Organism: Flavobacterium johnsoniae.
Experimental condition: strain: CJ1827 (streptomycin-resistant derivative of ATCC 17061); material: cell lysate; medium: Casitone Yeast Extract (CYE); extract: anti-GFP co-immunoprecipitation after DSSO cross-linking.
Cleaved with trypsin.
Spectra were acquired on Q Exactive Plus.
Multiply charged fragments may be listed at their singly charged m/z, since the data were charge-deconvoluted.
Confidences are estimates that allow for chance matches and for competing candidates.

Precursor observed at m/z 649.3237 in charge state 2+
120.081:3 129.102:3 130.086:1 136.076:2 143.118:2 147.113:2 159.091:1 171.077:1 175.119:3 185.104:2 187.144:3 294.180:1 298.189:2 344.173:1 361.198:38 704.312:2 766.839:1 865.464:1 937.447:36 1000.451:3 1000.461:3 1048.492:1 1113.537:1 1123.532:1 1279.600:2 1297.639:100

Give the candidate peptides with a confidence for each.
(fo)-RIPAQGGNDWR
Match confidence: 85%
Could also be: anything else (prob. 15%)

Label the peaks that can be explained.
{"W immonium": 159.091, "y1+": 175.119, "b1+": 185.104, "b2+": 298.189, "y2-NH3+": 344.173, "y2+": 361.198, "y6+": 704.312, "b9+": 937.447, "y9+": 1000.461, "y10+": 1113.537, "b10+": 1123.532, "prec+": 1297.639}

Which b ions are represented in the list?
b1, b2, b9 and b10.

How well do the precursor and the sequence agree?
The expected m/z is 649.3234, making the error +0.4 ppm.

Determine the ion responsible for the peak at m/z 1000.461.
The signal at m/z 1000.461 corresponds to y9+, namely the last 9 residues (PAQGGNDWR), charge 1+.